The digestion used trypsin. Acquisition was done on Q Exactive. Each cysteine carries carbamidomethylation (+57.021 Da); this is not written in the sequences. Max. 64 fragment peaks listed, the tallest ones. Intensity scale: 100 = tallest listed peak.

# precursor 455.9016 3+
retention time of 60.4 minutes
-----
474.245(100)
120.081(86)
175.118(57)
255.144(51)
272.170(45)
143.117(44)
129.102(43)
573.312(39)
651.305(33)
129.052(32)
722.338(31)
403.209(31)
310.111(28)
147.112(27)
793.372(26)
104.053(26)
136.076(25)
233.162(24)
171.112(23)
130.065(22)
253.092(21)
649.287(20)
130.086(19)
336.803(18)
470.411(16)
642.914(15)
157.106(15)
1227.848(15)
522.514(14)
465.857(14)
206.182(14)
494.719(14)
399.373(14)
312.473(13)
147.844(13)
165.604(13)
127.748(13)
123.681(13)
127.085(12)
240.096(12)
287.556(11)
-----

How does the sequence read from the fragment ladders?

With m/z 455.9016 and charge 3+, the precursor has a neutral mass of 1364.683 Da.

In the y series, reading runs from the C-terminus and begins at water plus a proton (19.018):
y1 175.118: +156.100 = R
y2 272.170: +97.052 = P
y3 403.209: +131.039 = M
y4 474.245: +71.036 = A
y5 573.312: +99.067 = V
From the end of the y ladder to the whole peptide (MH+): 792.38 = an unread stretch

For the b series, read from the N-terminus and start from a proton (1.007):
b2 253.092: +252.085 = a gap consistent with D + H
b3 310.111: +57.019 = G
b? 651.305: +341.194 = an unread stretch
b? 722.338: +71.033 = A
b? 793.372: +71.034 = A

Together the steps give [252.085]G[341.194]AAVAMPR, with each open stretch written as its mass.

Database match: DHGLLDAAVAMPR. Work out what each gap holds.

- DH: calculated 252.086, observed 252.085
- LLD: calculated 341.195, observed 341.194
Total: 1364.687 Da calculated, 1364.683 Da from the precursor.

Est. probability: 0.99
Peak labels: 104.053: imm. M | 143.117: internal GL-CO | 157.106: y1-H2O | 171.112: internal GL | 175.118: y1 | 253.092: b2 | 255.144: y2-NH3 | 272.170: y2 | 310.111: b3 | 403.209: y3 | 474.245: y4 | 573.312: y5 | 651.305: b6 | 722.338: b7 | 793.372: b8